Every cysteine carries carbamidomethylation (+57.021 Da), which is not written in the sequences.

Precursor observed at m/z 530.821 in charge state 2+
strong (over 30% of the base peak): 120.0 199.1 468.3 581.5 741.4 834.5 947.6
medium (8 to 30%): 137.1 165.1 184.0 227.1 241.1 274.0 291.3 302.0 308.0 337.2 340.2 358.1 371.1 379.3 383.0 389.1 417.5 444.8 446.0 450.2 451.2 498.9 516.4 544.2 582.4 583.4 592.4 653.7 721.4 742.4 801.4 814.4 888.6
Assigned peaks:
| m/z | ion |
|---|---|
| 137.1 | y1-H2O |
| 199.1 | a2 |
| 227.1 | b2 |
| 291.3 | y2 |
| 340.2 | b3 |
| 592.4 | y4 |
| 721.4 | y5 |
| 834.5 | y6 |
| 888.6 | b7-H2O |
| 947.6 | y7 |
Top hit: ILIEDWK[Label:13C(6)15N(2)]K[Label:13C(6)15N(2)]
Chance of being right: 99%
Modifications: a heavy SILAC label on K7 and a heavy SILAC label on K8 | Calculated mass: 1059.6299 Da | Share of listed intensity explained: 34% | Bond coverage: 5 of 7 | Taxon: Homo sapiens | Stretches of unproven order: D5-W6

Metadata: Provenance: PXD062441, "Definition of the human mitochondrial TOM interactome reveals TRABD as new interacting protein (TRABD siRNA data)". Species: Homo sapiens. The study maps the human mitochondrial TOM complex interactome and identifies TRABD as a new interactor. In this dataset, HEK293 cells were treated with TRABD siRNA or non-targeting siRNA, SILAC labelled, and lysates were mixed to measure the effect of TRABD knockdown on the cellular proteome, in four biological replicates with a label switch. Conditions of this sample: strain: HEK293 Flp-In T-REx; material: whole cell lysate; medium: SILAC DMEM high glucose with 10% dialyzed FBS; time: 72 h after siRNA transfection; silac mix: TRABD siRNA versus non-targeting siRNA. Peptides were produced with trypsin as the protease. The instrument in this experiment was Orbitrap Ascend; ions were fragmented by HCD. Fragment masses are of low resolution, good to about 0.5 m/z.